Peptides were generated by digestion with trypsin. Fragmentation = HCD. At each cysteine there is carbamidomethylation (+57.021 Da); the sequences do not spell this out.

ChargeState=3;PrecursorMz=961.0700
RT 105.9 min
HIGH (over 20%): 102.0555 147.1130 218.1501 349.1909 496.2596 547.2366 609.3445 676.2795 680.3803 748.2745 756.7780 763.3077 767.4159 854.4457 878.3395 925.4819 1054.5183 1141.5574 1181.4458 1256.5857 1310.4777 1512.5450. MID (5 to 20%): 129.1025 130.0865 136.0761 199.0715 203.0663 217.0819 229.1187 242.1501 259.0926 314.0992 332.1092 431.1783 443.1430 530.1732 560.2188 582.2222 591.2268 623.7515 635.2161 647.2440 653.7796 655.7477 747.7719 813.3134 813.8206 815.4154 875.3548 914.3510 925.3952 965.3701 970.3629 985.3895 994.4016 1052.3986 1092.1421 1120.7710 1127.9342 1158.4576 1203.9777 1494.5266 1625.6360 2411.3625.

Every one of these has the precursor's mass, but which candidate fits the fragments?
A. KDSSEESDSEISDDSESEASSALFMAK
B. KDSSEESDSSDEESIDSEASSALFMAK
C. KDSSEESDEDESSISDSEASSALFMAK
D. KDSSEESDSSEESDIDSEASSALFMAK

Option D.

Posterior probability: 99%
Fragment matches: 102.0555 imm E | 129.1025 y1-H2O | 130.0865 y1-NH3 | 147.1130 y1 | 199.0715 internal-SE-H2O | 203.0663 internal-DS | 217.0819 internal-SE | 218.1501 y2 | 229.1187 internal-DI | 259.0926 internal-EE | 314.0992 internal-ESD-H2O | 332.1092 internal-ESD | 349.1909 y3 | 431.1783 internal-SDID | 496.2596 y4 | 547.2366 b5 | 582.2222 b11-H2O++ | 591.2268 b11++ | 609.3445 y5 | 655.7477 b12++ | 676.2795 b6 | 680.3803 y6 | 747.7719 b14-H2O++ | 748.2745 b14-H2O++ M+1 | 756.7780 b14++ | 763.3077 b7 | 767.4159 y7 | 813.3134 b15++ | 813.8206 b15++ M+1 | 854.4457 y8 | 878.3395 b8 | 914.3510 b17++ | 925.4819 y9 | 965.3701 b9 | 970.3629 b18-NH3++ | 1052.3986 b10 | 1054.5183 y10 | 1127.9342 b22-H2O++ | 1141.5574 y11 | 1181.4458 b11 | 1256.5857 y12 | 1310.4777 b12 | 1494.5266 b14-H2O | 1512.5450 b14 | 1625.6360 b15